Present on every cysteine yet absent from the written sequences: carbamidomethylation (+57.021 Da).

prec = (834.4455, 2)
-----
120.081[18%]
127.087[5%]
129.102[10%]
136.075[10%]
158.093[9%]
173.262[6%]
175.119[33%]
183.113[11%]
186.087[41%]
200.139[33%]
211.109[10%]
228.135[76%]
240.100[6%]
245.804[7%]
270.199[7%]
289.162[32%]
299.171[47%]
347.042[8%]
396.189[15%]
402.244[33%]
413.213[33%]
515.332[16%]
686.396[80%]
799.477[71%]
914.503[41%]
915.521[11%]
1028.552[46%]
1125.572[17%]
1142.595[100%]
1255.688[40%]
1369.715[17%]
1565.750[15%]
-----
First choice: INANLNNDLGNLLNR - 0.99
Molecular formula: C69H118N24O24 | Monoisotopic mass: 1666.8751 Da | Precursor error: +0.8 ppm | Precursor neutral mass: 1666.876 Da | Residues whose order the peaks leave open: I1-N2, G10-N11
Fragment ions: 158.093 [y1-NH3], 175.119 [y1], 186.087 [internal NA], 200.139 [a2], 211.109 [b2-NH3], 228.135 [b2], 289.162 [y2], 299.171 [b3], 396.189 [b4-NH3], 402.244 [y3], 413.213 [b4], 515.332 [y4], 686.396 [y6], 799.477 [y7], 914.503 [y8], 1028.552 [y9], 1125.572 [y10-NH3], 1142.595 [y10], 1255.688 [y11], 1369.715 [y12]

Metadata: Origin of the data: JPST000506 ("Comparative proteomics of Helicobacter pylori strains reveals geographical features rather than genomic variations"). Experimental condition: organism: Helicobacter pylori. The digestion used trypsin.